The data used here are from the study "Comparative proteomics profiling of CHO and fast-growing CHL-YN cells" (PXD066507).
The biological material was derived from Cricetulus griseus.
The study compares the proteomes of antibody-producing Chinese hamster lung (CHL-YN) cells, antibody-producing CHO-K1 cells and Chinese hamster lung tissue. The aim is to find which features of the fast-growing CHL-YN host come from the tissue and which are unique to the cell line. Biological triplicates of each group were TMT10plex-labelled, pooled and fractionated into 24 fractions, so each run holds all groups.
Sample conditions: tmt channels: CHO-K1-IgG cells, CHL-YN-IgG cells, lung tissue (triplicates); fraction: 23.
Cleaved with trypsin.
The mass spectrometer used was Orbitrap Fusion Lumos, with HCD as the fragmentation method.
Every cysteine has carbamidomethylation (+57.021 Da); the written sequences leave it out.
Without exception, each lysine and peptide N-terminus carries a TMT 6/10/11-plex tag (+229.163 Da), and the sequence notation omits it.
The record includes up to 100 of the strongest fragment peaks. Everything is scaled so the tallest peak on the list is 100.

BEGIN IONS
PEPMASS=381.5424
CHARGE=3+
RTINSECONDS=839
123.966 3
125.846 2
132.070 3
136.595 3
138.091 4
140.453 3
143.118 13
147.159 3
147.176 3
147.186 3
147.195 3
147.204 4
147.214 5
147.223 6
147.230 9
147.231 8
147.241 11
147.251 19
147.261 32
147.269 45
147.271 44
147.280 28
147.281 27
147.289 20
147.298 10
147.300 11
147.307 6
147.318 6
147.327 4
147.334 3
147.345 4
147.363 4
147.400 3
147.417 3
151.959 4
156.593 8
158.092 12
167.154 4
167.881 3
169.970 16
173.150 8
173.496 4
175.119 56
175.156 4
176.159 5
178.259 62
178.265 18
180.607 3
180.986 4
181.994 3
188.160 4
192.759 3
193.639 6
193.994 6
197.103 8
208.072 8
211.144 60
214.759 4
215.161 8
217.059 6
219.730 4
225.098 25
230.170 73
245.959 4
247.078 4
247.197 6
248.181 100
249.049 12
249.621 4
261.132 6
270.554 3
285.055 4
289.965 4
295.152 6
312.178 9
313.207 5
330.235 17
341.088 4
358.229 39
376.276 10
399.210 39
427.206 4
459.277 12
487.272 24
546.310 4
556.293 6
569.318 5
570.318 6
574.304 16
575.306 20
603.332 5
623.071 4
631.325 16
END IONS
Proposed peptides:
#1 QESGISHR 0.99
Theoretical neutral mass: 1141.6043 Da; Error: +1.0 ppm; Share of listed intensity explained: 29%; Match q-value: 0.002; Residues whose order the peaks leave open: none
Peak assignments: 156.593 (y2++), 158.092 (y1-NH3), 175.119 (y1), 230.170 (whole tag), 295.152 (y2-NH3), 312.178 (y2), 330.235 (a1), 358.229 (b1), 399.210 (y3), 459.277 (a2), 487.272 (b2), 546.310 (a3), 556.293 (b3-H2O), 569.318 (y5), 574.304 (b3), 603.332 (a4), 631.325 (b4)